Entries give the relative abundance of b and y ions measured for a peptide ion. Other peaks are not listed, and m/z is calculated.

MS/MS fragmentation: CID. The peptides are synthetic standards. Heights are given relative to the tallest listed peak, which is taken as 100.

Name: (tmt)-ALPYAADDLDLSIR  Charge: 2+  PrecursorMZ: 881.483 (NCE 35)
```
301.2073 / 30 <b1>
375.2350 / 4 <y3>
414.2914 / 55 <b2>
416.2322 / 2 <y7++>
488.3191 / 58 <y4>
509.2642 / 2 <y9++>
511.3441 / 5 <b3>
544.7828 / 4 <y10++>
603.3461 / 11 <y5>
626.3144 / 5 <y11++>
674.4075 / 20 <b4>
716.4301 / 55 <y6>
731.3828 / 13 <y13++>
745.4446 / 19 <b5>
816.4817 / 43 <b6>
831.4570 / 60 <y7>
931.5087 / 24 <b7>
946.4840 / 5 <y8>
1017.5211 / 13 <y9>
1046.5356 / 44 <b8>
1088.5582 / 15 <y10>
1159.6196 / 2 <b9>
1251.6216 / 6 <y11>
1274.6466 / 52 <b10>
1348.6743 / 100 <y12>
1387.7307 / 7 <b11>
1461.7584 / 14 <y13>
1587.8468 / 4 <b13>
```

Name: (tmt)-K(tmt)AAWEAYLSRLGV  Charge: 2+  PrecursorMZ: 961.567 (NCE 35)
```
288.1918 / 1 <y3>
322.7081 / 2 <y6++>
444.2929 / 5 <y4>
531.3250 / 6 <y5>
558.3343 / 30 <b6++>
587.4281 / 38 <b1>
632.8379 / 2 <y11++>
639.8660 / 47 <b7++>
644.4090 / 10 <y6>
658.4652 / 20 <b2>
696.4080 / 37 <b8++>
729.5023 / 27 <b3>
739.9240 / 17 <b9++>
807.4723 / 19 <y7>
817.9746 / 83 <b10++>
874.5166 / 35 <b11++>
878.5094 / 75 <y8>
903.0273 / 100 <b12++>
915.5817 / 22 <b4>
1007.5520 / 14 <y9>
1044.6243 / 57 <b5>
1115.6614 / 16 <b6>
1193.6313 / 16 <y10>
1264.6685 / 25 <y11>
1278.7247 / 21 <b7>
1335.7056 / 26 <y12>
1391.8087 / 12 <b8>
1478.8408 / 2 <b9>
1748.0260 / 10 <b11>
```

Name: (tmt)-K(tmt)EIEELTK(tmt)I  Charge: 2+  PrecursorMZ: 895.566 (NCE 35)
```
479.8023 / 2 <b4++>
489.3598 / 16 <y2>
537.8340 / 2 <y7++>
544.3236 / 4 <b5++>
587.4281 / 23 <b1>
590.4075 / 18 <y3>
600.8657 / 2 <b6++>
602.3553 / 3 <y8++>
651.3895 / 8 <b7++>
703.4915 / 24 <y4>
716.4707 / 24 <b2>
829.5547 / 100 <b3>
830.0184 / 46 <b8++>
832.5341 / 35 <y5>
958.5974 / 27 <b4>
961.5767 / 16 <y6>
1074.6608 / 22 <y7>
1087.6399 / 32 <b5>
1200.7240 / 17 <b6>
1203.7034 / 15 <y8>
1301.7717 / 10 <b7>
```

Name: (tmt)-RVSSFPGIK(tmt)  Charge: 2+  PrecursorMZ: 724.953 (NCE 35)
```
330.2055 / 2 <b4++>
376.2757 / 62 <y1>
386.2713 / 23 <b1>
403.7397 / 2 <b5++>
480.7769 / 3 <b7++>
482.7869 / 1 <y7++>
485.3397 / 5 <b2>
489.3598 / 13 <y2>
532.3211 / 4 <y8++>
537.3189 / 6 <b8++>
546.3813 / 13 <y3>
572.3718 / 6 <b3>
643.4340 / 100 <y4>
659.4038 / 14 <b4>
790.5024 / 19 <y5>
806.4722 / 38 <b5>
877.5345 / 10 <y6>
903.5250 / 5 <b6>
960.5464 / 10 <b7>
964.5665 / 20 <y7>
1063.6349 / 38 <y8>
1073.6305 / 41 <b8>
```

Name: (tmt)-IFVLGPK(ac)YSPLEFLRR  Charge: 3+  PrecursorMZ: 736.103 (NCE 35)
```
296.1899 / 10 <y4++>
343.2543 / 13 <b1>
360.7112 / 1 <y5++>
417.2532 / 1 <y6++>
465.7796 / 10 <y7++>
490.3227 / 17 <b2>
509.2956 / 8 <y8++>
513.8311 / 3 <b7++>
589.3911 / 30 <b3>
590.8273 / 13 <y9++>
591.3726 / 10 <y4>
675.8801 / 1 <y10++>
702.4752 / 30 <b4>
720.4152 / 2 <y5>
724.4064 / 7 <y11++>
752.9172 / 11 <y12++>
759.4966 / 28 <b5>
809.4592 / 25 <y13++>
833.4992 / 1 <y6>
858.9934 / 19 <y14++>
930.5519 / 8 <y7>
932.5276 / 100 <y15++>
1016.5953 / 45 <b15++>
1017.5840 / 24 <y8>
1026.6549 / 73 <b7>
1180.6473 / 3 <y9>
1189.7183 / 5 <b8>
1276.7502 / 5 <b9>
1615.9297 / 3 <b12>
1617.9111 / 1 <y13>
```

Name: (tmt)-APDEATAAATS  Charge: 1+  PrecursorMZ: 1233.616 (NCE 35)
```
398.2601 / 1 <b2>
513.2870 / 47 <b3>
521.2566 / 1 <y6>
642.3297 / 20 <b4>
713.3668 / 22 <b5>
721.3363 / 1 <y8>
814.4144 / 27 <b6>
885.4515 / 52 <b7>
933.4160 / 12 <y10>
956.4886 / 100 <b8>
1027.5258 / 94 <b9>
1128.5735 / 89 <b10>
```

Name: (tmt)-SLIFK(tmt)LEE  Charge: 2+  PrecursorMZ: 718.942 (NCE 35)
```
317.2022 / 11 <b1>
430.2863 / 20 <b2>
524.3520 / 46 <b5++>
543.3704 / 22 <b3>
580.8940 / 42 <b6++>
645.4153 / 100 <b7++>
690.4388 / 10 <b4>
747.4450 / 14 <y4>
894.5134 / 30 <y5>
1007.5975 / 15 <y6>
1120.6815 / 10 <y7>
```

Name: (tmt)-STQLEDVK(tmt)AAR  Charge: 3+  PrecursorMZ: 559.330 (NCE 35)
```
175.1190 / 6 <y1>
246.1561 / 1 <y2>
317.1932 / 4 <y3>
337.7292 / 2 <y4++>
387.2634 / 100 <y5++>
418.2499 / 3 <b2>
444.7769 / 16 <y6++>
509.2982 / 2 <y7++>
546.3085 / 8 <b3>
565.8402 / 3 <y8++>
629.8694 / 3 <y9++>
659.3926 / 9 <b4>
674.4510 / 2 <y4>
680.3978 / 17 <b8++>
715.9164 / 17 <b9++>
751.4349 / 29 <b10++>
773.5195 / 4 <y5>
788.4351 / 11 <b5>
888.5464 / 2 <y6>
903.4621 / 40 <b6>
1002.5305 / 2 <b7>
1017.5891 / 2 <y7>
```